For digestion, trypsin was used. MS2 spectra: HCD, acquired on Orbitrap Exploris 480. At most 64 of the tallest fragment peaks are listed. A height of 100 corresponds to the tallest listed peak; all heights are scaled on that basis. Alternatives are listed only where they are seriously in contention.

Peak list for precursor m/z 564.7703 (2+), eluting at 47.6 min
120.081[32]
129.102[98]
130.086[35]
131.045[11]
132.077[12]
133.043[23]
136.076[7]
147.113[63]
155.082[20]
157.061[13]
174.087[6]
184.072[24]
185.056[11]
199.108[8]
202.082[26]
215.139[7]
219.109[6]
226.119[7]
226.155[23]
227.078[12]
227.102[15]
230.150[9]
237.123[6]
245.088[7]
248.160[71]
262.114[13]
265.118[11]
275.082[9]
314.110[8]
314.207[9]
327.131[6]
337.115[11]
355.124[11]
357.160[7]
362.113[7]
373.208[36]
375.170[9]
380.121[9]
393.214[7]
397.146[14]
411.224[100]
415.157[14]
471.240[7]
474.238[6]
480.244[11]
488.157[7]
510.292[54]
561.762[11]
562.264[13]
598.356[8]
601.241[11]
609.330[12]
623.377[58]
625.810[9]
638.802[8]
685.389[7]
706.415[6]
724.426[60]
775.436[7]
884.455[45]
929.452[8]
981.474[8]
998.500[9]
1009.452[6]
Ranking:
- (carb)-SNC(cam)TLVYTK - highly likely
Modifications: carbamylation on the N-terminus and carbamidomethylation on C3
Calculated mass: 1127.5281 Da
Explained intensity: 63%
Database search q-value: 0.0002
Neutral mass: 1127.526 Da
Residues the ladder does not order: none
Fragment matches:
411.224	y3
129.102	y1-H2O
248.160	y2
147.113	y1
724.426	y6
623.377	y5
510.292	y4
884.455	y7
130.086	y1-NH3
133.043	C(cam) immonium
227.078	b2-H2O
131.045	b1
601.241	b5-H2O
265.118	int. YT
998.500	y8
314.207	int. TLV
230.150	y2-H2O
375.170	int. C(cam)TL
275.082	int. NC(cam)
981.474	y8-NH3
215.139	int. TL
245.088	b2
136.076	Y immonium
357.160	int. C(cam)TL-H2O
488.157	b4-H2O
393.214	y3-H2O
474.238	int. C(cam)TLV
706.415	y6-H2O
237.123	int. YT-CO